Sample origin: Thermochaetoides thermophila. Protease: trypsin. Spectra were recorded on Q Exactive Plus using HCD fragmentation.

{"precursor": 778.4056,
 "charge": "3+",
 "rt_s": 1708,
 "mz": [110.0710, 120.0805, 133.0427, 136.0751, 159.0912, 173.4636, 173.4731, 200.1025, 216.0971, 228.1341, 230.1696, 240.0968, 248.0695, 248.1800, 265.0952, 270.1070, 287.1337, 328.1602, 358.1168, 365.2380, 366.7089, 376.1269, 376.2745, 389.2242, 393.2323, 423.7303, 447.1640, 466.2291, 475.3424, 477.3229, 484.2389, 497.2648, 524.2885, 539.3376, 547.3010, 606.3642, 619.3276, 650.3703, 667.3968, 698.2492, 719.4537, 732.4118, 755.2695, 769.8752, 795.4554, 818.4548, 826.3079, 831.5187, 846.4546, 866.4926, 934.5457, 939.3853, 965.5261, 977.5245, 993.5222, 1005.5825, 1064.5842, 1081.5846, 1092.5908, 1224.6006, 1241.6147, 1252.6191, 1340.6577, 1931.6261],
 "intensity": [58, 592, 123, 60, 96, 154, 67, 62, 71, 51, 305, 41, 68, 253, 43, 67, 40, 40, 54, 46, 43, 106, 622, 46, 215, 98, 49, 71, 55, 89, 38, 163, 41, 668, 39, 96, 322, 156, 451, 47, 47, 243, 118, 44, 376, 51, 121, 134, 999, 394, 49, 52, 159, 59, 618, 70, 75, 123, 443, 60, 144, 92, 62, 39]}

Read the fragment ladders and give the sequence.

Neutral precursor mass: 2332.195 Da, from m/z 778.4056 at charge 3+.

y ladder (C-terminus first), start = water + proton (19.018):
y1 376.2745: +357.2567 = K(+229.16)
y2 539.3376: +163.0631 = Y
y3 667.3968: +128.0592 = Q
y4 795.4554: +128.0586 = Q
y5 866.4926: +71.0372 = A
y7 1081.5846: +215.0920 = a gap that fits N + T, or Q + S (order open)
y8 1241.6147: +160.0301 = C(+57.02)
From: last y ion; to: whole peptide (MH+); difference: 1091.59 = a stretch of undetermined residues

Reading the b ions from the N-terminus, with a proton (1.007) as the start:
b1 393.2323: +392.2250 = Y with the terminal +229.16
b3 619.3276: +226.0953 = a gap that fits E + P (order open)
b4 732.4118: +113.0842 = L/I
b5 846.4546: +114.0428 = N
b6 993.5222: +147.0676 = F
b7 1092.5908: +99.0686 = V
b8 1252.6191: +160.0283 = C(+57.02)

Sequence with mass gaps: [TMT6plex]-Y<gap 226.0953>LNFVC[Carbamidomethyl]<gap 215.0920>AQQYK[TMT6plex]. L is written for L/I.

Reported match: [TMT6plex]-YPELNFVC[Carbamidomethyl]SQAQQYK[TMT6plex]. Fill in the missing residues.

Gap 226.0953 -> PE (226.095)
Gap 215.0920 -> SQ (215.091)
Peptide mass: 2332.193 Da (calculated).

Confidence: almost certain, 99%
Peaks accounted for: imm. F = 120.0805; imm. C(cam) = 133.0427; imm. Y = 136.0751; internal QA = 200.1025; internal SQ = 216.0971; internal LN = 228.1341; whole tag = 230.1696; internal C[Carbamidomethyl]S = 248.0695; internal SQA = 287.1337; internal QAQ = 328.1602; internal C[Carbamidomethyl]SQ-H2O = 358.1168; a1 = 365.2380; internal C[Carbamidomethyl]SQ = 376.1269; y1 = 376.2745; b1 = 393.2323; internal C[Carbamidomethyl]SQA = 447.1640; y2 = 539.3376; b3 = 619.3276; y3-NH3 = 650.3703; y3 = 667.3968; b4 = 732.4118; y4 = 795.4554; a5 = 818.4548; b5 = 846.4546; y5 = 866.4926; a6 = 965.5261; y6-NH3 = 977.5245; b6 = 993.5222; y7 = 1081.5846; b7 = 1092.5908; y8 = 1241.6147; b8 = 1252.6191